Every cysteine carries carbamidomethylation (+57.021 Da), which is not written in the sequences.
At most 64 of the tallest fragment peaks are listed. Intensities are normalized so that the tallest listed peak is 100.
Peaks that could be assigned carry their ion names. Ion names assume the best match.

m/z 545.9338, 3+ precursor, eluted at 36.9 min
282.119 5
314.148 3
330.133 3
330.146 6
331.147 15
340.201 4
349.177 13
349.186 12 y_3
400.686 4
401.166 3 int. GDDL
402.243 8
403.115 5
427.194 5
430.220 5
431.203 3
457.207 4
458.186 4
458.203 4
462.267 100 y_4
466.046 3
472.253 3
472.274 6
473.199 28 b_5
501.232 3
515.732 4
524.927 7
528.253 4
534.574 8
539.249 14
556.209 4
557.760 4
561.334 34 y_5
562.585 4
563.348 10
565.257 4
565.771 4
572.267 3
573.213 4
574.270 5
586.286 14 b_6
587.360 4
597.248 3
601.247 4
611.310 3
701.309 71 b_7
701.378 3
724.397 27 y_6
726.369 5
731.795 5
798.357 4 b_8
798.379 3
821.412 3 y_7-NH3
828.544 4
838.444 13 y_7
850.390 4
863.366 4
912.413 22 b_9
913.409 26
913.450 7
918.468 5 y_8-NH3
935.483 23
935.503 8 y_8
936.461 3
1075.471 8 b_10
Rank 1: KGGDDLDPNYVLSSR, 50%; alternatively KGGDDLDPNYVISSR, 50%
The sequence fits with Ile and with Leu.
Neutral mass: 1634.780 Da

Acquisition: Washes in PBS with protease inhibitors; SDS lysis, TCEP reduction, chloroacetamide alkylation, S-Trap trypsin digestion; nano-LC on Aurora C18 column, 70-min gradient; timsTOF Pro positive-mode DDA-PASEF. Recorded for this sample: extract: PBS wash with protease inhibitors. Digestion protease: trypsin. Measured on timsTOF Pro.